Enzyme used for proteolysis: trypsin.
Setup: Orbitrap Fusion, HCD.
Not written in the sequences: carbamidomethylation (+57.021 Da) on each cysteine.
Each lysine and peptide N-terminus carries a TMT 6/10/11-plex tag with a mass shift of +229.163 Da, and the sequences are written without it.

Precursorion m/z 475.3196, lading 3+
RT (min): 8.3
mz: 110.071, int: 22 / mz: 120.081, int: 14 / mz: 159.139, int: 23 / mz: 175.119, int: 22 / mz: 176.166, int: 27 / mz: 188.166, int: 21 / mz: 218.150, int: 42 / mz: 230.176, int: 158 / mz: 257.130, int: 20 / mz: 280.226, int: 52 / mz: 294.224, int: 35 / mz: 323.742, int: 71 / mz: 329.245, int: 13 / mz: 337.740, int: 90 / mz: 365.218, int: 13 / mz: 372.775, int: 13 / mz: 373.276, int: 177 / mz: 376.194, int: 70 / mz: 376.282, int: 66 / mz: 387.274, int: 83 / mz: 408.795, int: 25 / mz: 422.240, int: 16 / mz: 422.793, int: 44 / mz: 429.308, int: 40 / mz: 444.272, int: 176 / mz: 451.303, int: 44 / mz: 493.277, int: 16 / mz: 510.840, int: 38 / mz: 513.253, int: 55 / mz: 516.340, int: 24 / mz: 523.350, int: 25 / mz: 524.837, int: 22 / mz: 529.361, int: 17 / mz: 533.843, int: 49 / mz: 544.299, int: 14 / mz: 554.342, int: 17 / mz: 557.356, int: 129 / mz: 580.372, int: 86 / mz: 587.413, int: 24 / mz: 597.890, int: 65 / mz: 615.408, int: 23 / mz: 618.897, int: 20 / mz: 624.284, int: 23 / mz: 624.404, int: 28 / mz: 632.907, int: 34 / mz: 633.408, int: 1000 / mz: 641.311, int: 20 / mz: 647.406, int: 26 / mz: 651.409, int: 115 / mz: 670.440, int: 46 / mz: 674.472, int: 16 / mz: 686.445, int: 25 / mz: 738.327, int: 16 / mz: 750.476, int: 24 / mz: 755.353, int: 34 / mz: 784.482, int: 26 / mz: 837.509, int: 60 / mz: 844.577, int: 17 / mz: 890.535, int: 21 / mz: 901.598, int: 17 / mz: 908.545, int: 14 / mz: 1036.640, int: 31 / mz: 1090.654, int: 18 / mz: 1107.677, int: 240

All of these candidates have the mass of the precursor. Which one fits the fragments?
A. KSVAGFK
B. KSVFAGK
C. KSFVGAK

KSVAGFK, option A.

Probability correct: 99%
Fragment annotation:
376.282 y(1)+
523.350 y(2)+
580.372 y(3)+
651.409 y(4)+
750.476 y(5)+
837.509 y(6)+
294.224 b(1)++
674.472 b(2)+
337.740 b(2)++
387.274 b(3)++
844.577 b(4)+
422.793 b(4)++
901.598 b(5)+
451.303 b(5)++
524.837 b(6)++
120.081 Imm-F